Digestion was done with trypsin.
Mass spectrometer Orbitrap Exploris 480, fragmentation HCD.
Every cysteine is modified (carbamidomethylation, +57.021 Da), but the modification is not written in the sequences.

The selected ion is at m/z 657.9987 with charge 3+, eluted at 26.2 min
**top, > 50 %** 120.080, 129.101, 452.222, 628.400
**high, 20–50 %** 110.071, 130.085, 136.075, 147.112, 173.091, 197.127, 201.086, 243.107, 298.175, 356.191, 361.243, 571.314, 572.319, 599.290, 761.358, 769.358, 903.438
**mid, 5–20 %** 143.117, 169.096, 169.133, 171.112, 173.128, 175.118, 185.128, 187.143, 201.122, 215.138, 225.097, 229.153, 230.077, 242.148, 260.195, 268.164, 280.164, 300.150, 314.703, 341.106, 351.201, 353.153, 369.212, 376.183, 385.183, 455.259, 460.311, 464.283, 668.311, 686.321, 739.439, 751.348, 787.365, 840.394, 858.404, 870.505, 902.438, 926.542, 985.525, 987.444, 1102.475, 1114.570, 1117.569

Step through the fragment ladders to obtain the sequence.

Precursor m/z 657.9987, charge 3+, neutral mass 1970.974 Da.

From the C-terminus, the y series, with water plus one proton (19.018) as its origin:
y1 147.112: +128.094 = K
y2 260.195: +113.083 = L/I
y3 361.243: +101.048 = T
y4 460.311: +99.068 = V
y6 628.400: +168.089 = a gap, perhaps A + P
y8 870.505: +242.105 = a gap, perhaps N + Q
y9 985.525: +115.020 = D
y10 1114.570: +129.045 = E
MH+ exceeds the last y ion by 857.41, corresponding to residues not identified by this step

b-ion series, N-terminus onward, starting at 1.007 (a proton):
b2 225.097: +224.090 = a gap, perhaps H + S
b3 353.153: +128.056 = Q
b4 452.222: +99.069 = V
b5 599.290: +147.068 = F
b6 686.321: +87.031 = S
b7 787.365: +101.044 = T
b8 858.404: +71.039 = A
b9 987.444: +129.040 = E
b10 1102.475: +115.031 = D

Putting the steps together: (224.090 Da)QVFSTAED(242.105 Da)(168.089 Da)VTLK. This is not a full sequence. Leu and Ile weigh the same, so both are written L.

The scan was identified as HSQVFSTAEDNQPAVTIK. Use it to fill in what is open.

The gap of 224.090 is HS, calculated 224.091.
The gap of 242.105 is NQ, calculated 242.102.
The gap of 168.089 is PA, calculated 168.090.
Peptide mass: 1970.970 Da (calculated).

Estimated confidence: 0.99
Peak annotations: y1 147.112 | y2 260.195 | y3 361.243 | y4 460.311 | y6 628.400 | y6^2+ 314.703 | y8 870.505 | y9 985.525 | y10 1114.570 | b2 225.097 | b3 353.153 | b4 452.222 | b5 599.290 | b5^2+ 300.150 | b6 686.321 | b7 787.365 | b8 858.404 | b9 987.444 | b10 1102.475 | y1-H2O 129.101 | y1-NH3 130.085 | y7-NH3 739.439 | b6-H2O 668.311 | b7-H2O 769.358 | b7-H2O^2+ 385.183 | b8-H2O 840.394 | internal AV-CO 143.117 | internal PA 169.096 | internal AV 171.112 | internal TA 173.091 | internal VT-CO 173.128 | internal TI-CO 187.143 | internal TI-H2O 197.127 | internal AE 201.086 | internal VT 201.122 | internal TI 215.138 | internal DN 230.077 | internal NQ 243.107 | internal PAV 268.164 | internal PAVT 369.212 | immonium H 110.071 | immonium F 120.080